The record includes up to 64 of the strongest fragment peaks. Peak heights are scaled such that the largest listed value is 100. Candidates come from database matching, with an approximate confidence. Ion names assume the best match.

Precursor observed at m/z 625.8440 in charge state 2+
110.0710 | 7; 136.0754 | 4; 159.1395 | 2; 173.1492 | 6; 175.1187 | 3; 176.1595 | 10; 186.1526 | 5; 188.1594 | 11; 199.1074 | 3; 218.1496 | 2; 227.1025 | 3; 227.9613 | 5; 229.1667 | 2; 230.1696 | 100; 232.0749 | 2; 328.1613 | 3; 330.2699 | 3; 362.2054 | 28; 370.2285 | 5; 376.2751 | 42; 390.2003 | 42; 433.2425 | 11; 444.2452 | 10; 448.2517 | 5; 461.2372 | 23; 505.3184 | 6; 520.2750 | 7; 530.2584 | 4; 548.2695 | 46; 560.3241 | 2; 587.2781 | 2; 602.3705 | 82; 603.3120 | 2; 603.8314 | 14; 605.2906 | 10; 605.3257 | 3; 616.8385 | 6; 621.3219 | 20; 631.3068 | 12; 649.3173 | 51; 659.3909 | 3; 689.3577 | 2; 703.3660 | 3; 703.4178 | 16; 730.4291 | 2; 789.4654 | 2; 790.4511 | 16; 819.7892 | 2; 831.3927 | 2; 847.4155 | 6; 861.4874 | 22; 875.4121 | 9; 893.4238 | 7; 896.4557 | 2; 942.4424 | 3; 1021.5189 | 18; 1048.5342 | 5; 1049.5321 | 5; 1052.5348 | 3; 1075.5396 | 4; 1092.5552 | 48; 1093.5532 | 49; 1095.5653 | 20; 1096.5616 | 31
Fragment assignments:
| m/z | ion |
|---|---|
| 376.2751 | y1 +K[+229.1629] |
| 505.3184 | y2 +E |
| 602.3705 | y3 +P |
| 703.4178 | y4 +T |
| 790.4511 | y5 +S |
| 861.4874 | y6 +A |
| 390.2003 | b1 +[+229.1629]-C[+57.0215] |
| 461.2372 | b2 +A |
| 548.2695 | b3 +S |
| 649.3173 | b4 +T |
| 875.4121 | b6 +PE |
| 530.2584 | b3-H2O |
| 631.3068 | b4-H2O |
| 362.2054 | a1 |
| 433.2425 | a2 |
| 520.2750 | a3 |
| 621.3219 | a4 |
| 847.4155 | a6 |
| 616.8385 | precursor-H2O^2 |
| 199.1074 | TP internal |
| 227.1025 | PE internal |
| 230.1696 | tag ion |
Likeliest peptide: [+229.1629]-C[+57.0215]ASTPEK[+229.1629] [99%]
Modified residues: a TMT 6/10/11-plex tag on the N-terminus, carbamidomethylation on C1 and a TMT 6/10/11-plex tag on K7
Elemental formula: C47[13C]8H93N11[15N]2O17S
Theoretical neutral mass: 1249.6742 Da
Matched intensity: 63%
Organism: Drosophila melanogaster
Specificity: one end was not made by the enzyme
Order not fixed by the main ion series: none

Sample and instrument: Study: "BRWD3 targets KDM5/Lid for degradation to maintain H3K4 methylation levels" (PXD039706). The sample analysed here came from Drosophila melanogaster. Experimental condition: material: embryos; time: 18-24 h after egg laying; extract: anti-HA immunoprecipitation; mixed conditions: BRWD3-HA IP and Oregon-R control IP, 3 replicates each. Protein digestion was performed with trypsin. Measured on Orbitrap Fusion (HCD).